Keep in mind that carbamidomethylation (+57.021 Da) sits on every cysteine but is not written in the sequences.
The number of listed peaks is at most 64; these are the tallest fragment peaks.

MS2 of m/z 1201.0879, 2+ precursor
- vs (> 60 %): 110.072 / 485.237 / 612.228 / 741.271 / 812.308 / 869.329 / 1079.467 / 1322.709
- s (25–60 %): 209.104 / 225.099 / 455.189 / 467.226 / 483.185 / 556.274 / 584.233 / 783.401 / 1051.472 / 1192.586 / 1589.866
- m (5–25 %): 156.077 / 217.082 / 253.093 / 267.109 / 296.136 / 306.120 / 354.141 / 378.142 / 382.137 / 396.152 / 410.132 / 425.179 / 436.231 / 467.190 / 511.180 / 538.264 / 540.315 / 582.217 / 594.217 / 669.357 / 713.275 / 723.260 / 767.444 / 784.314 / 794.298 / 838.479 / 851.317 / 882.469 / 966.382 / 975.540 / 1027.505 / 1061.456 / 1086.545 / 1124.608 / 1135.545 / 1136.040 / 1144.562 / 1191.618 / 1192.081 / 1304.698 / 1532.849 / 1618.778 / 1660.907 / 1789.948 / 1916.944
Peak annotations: y4 at 485.237, y5 at 556.274, y6 at 669.357, y7 at 783.401, y8 at 882.469, y9 at 1124.608, y11 at 1322.709, y13 at 1532.849, y14 at 1589.866, y15 at 1660.907, y16 at 1789.948, b4 at 483.185, b5 at 612.228, b6 at 741.271, b7 at 812.308, b8 at 869.329, b9 at 966.382, b10 at 1079.467, b14 at 1618.778, b17 at 1916.944, b18++ at 1027.505, b20++ at 1135.545, y4-H2O at 467.226, y5-H2O at 538.264, y11-H2O at 1304.698, b5-H2O at 594.217, b6-H2O at 723.260, b7-H2O at 794.298, b8-H2O at 851.317, b10-H2O at 1061.456, a4 at 455.189, a5 at 584.233, a6 at 713.275, a7 at 784.314, a10 at 1051.472, prec-H2O++ at 1192.081, internal AH at 209.104, internal SE at 217.082, internal HS at 225.099, internal DH at 253.093, internal HE at 267.109, internal AHS at 296.136, internal HSE at 354.141, internal HEE-H2O at 378.142, internal EDH at 382.137, internal HEE at 396.152, internal AHSE at 425.179, internal NLAH at 436.231, internal HEEA at 467.190, internal EDHE at 511.180, internal PTK(gg)V at 540.315, internal PTK(gg)VNL at 767.444, H immonium at 110.072, b20++ isotope at 1136.040
Peptide: TEDHEEAGPLPTK(gg)VNLAHSEI
P(correct): 99%
Modified residues: a diglycine remnant of ubiquitin on K13 | Formula: C102H161N29O38 | Monoisotopic mass: 2400.1557 Da | Precursor error: +2.3 ppm | Share of listed intensity explained: 92% | Bond coverage: 15 of 20 | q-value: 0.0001 | Species: Homo sapiens | Observed mass: 2400.161 Da | Residues whose order the peaks leave open: T1-H4, P11-T12, S19-E20

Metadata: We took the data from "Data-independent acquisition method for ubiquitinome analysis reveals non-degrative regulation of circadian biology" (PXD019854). Sampled organism(s): Homo sapiens. Sample conditions: strain: U2OS; material: cells; treatment: MG132 (proteasome inhibitor); dose: 10 µM; time: 4 h; medium: DMEM with 10% fetal bovine serum; extract: diGly (K-ε-GG) antibody enrichment; fraction: pool P2. The digestion used trypsin. Mass spectrometer Q Exactive, fragmentation HCD.